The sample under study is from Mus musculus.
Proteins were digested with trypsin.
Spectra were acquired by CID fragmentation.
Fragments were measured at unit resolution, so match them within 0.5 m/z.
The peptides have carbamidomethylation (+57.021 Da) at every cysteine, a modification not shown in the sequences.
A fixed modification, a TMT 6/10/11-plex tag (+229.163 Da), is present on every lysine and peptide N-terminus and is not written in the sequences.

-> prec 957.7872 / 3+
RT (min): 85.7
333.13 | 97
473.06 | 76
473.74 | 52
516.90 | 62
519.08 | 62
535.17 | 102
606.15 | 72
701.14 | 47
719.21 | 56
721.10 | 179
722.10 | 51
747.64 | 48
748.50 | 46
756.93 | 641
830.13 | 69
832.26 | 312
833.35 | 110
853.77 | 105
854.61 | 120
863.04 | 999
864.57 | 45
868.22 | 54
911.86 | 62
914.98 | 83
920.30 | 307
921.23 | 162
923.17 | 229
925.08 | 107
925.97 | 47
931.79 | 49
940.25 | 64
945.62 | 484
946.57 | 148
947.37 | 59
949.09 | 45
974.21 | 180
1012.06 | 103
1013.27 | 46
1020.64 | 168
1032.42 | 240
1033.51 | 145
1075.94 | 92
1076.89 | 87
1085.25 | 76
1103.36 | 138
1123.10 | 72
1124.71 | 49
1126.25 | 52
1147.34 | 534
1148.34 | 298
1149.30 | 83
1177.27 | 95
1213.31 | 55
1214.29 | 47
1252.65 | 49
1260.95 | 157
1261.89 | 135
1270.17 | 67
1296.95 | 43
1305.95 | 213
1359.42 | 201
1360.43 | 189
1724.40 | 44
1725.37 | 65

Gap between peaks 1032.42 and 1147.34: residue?
It works out to 114.92, which fits aspartate (D) (residue mass 115.03).

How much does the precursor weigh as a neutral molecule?
By the relation M = (m/z − 1.00728) × 3, M is 2870.340 Da.

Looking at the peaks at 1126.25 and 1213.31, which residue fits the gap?
The separation is 87.06, consistent with serine (S) at residue mass 87.03.

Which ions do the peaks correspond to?
y3 +ASR 333.13 | y5 +SV 519.08 | y6 +S 606.15 | y7 +D 721.10 | y8 +F 868.22 | y9 +G 925.08 | y10 +S 1012.06 | y11 +N 1126.25 | y12 +S 1213.31 | y15^2+ +PDS 756.93 | y17 +PD 1724.40 | y17^2+ 863.04 | y18^2+ +D 920.30 | y20^2+ +LS 1020.64 | b3 +ASF 535.17 | b5 +PS 719.21 | b6 +I 832.26 | b7 +L 945.62 | b8 +S 1032.42 | b9 +D 1147.34 | b11 +PD 1359.42 | b17^2+ 974.21 | b19^2+ +GF 1075.94 | b21^2+ +DS 1177.27 | b23^2+ +SV 1270.17 | b24^2+ +A 1305.95 | y15-H2O^2+ 747.64 | y17-H2O^2+ 853.77 | b5-H2O 701.14 | b23-H2O^2+ 1260.95 | y7 iso1 722.10 | b6 iso1 833.35 | y9 iso1 925.97 | b7 iso1 946.57 | b8 iso1 1033.51 | b9 iso1 1148.34 | y12 iso1 1214.29 | b11 iso1 1360.43

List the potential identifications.
ASFPSILSDPDPDSSNSGFDSSVASR
Confidence: firm, 99%

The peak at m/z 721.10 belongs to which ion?
At m/z 721.10: y7, corresponding to the last 7 residues (DSSVASR), charge 1+.